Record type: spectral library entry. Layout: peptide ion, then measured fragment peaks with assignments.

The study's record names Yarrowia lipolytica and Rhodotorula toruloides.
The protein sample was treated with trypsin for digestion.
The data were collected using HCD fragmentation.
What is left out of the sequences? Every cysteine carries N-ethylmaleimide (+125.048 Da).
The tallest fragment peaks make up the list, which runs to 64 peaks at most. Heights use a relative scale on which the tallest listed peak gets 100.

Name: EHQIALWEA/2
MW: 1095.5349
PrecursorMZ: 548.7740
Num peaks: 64
110.071 5 imm H
120.080 4
130.065 30
136.076 7
159.091 57 imm W
170.060 4
178.318 7
187.086 12
201.087 61 y2-H2O
219.097 13 y2
243.113 3
249.160 4
267.108 9 b2
288.133 4 internal WE-CO
299.102 13
300.171 7 internal LW
313.186 3 internal QIA
316.129 25 internal WE
362.182 3
370.137 3
377.156 6 b3-H2O
388.151 6
395.168 14 b3
405.177 14 y3
409.225 4
411.223 3
417.214 4
425.731 7
429.213 3 internal LWE
430.721 3 b7-H2O^2
431.208 6
439.730 8 b7^2
449.215 4
478.239 4
490.245 9 b4-H2O
495.246 3 b8-H2O^2
504.250 5 b8^2
508.251 15 b4
520.288 11
530.272 7
531.229 3
561.278 12 b5-H2O
579.289 45 b5
664.379 7 a6
674.360 8 b6-H2O
675.346 4 b6-NH3
692.372 100 b6
692.512 3
713.347 3
720.350 4
727.378 6
749.400 4
761.389 5
765.364 11
817.438 8
818.420 4
819.412 4
821.415 3
834.460 7
850.452 9 a7
860.434 3 b7-H2O
878.448 60 b7
894.412 3
1007.492 5 b8
ID confidence: very high, 99%

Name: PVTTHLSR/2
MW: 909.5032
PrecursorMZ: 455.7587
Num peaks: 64
110.070 12 imm H
110.077 3
120.080 8
129.101 7
130.064 3
136.074 9
140.143 5
147.112 6
159.090 3
166.888 3
167.082 3
169.096 3
169.119 4
169.133 59 a2
173.127 3 internal VT-CO
175.118 9 y1
178.313 7
183.148 3
185.090 3
185.164 11
187.143 4
197.127 24 b2
201.123 5 internal VT
213.159 6
226.118 4
227.175 4
229.117 5
239.211 14
243.114 3
251.149 4 internal HL
256.649 6 y4^2
262.150 3 y2
267.206 8
298.175 10 b3
324.225 3
325.186 3 b6^2
339.203 5
340.158 3 internal TTH
352.199 3 internal THL
357.697 12 y6^2
362.693 5
369.222 3
375.233 9 y3
389.221 4
407.176 3
407.232 11 y7^2
410.208 3
410.268 3
427.323 5
437.745 7
438.271 5
446.751 16 parent-H2O^2
473.933 3
505.255 4
512.293 18 y4
537.794 4
543.315 3
577.816 3
613.341 21 y5
640.376 3
696.368 10 y6-H2O
714.389 100 y6
740.473 3
813.457 24 y7
ID confidence: very high, 99%

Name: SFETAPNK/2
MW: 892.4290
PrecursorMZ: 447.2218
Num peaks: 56
110.071 4
110.098 2
120.081 15 imm F
129.102 8 y1-H2O
130.087 3 y1-NH3
136.076 4
142.167 3
147.113 7 y1
156.593 3
158.093 3
162.091 5
162.509 3
173.128 3
175.121 4
178.319 11
192.599 3
207.113 100 a2
207.131 3
212.103 10
213.087 6
230.114 4
235.108 15 b2
261.156 7 y2
274.988 3
310.861 4
323.174 4
341.184 5 y3-NH3
358.210 43 y3
369.863 4
387.868 6
390.149 5
390.647 5
399.155 13
399.656 19
406.639 4
407.130 5
407.615 7
415.643 8
416.130 4
417.444 5
420.133 11
420.634 20
429.138 34
429.247 9 y4
429.639 70
430.130 6
430.198 5
438.143 24
438.645 42
439.139 12
530.295 14 y5
531.292 5
641.330 10 y6-H2O
659.339 32 y6
765.206 4
815.216 7
ID confidence: very high, 99%